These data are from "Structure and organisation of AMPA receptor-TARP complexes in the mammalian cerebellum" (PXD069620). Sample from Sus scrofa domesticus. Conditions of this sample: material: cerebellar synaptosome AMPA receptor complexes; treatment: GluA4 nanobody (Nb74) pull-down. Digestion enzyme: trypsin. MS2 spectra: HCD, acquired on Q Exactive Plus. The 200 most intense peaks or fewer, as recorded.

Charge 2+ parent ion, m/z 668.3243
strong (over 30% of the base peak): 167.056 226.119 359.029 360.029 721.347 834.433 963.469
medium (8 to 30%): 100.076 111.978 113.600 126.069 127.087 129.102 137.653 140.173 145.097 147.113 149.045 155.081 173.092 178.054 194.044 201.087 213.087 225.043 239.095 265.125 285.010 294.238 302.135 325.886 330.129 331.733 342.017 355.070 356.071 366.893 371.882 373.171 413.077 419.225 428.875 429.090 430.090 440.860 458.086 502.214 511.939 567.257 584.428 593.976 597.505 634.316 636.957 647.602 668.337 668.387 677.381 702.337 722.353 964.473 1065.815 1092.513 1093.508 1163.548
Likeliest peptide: ATAEEISSQTGNK (0.99)
Mods: none | Theoretical neutral mass: 1334.6314 Da | Mass error: +2.0 ppm | Explained intensity: 41% | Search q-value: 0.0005 | Precursor neutral mass: 1334.634 Da | Order not fixed by the main ion series: A1-T2, S8-Q9, T10-N12
Peak identities: 129.102 = y1-H2O; 145.097 = a2; 147.113 = y1; 155.081 = b2-H2O; 173.092 = b2; 226.119 = b3-H2O; 302.135 = int. TAE; 330.129 = int. AEE; 373.171 = b4; 419.225 = y4; 502.214 = b5; 634.316 = y6; 702.337 = b7; 721.347 = y7; 722.353 = y7 13C; 834.433 = y8; 963.469 = y9; 964.473 = y9 13C; 1092.513 = y10; 1093.508 = y10 13C; 1163.548 = y11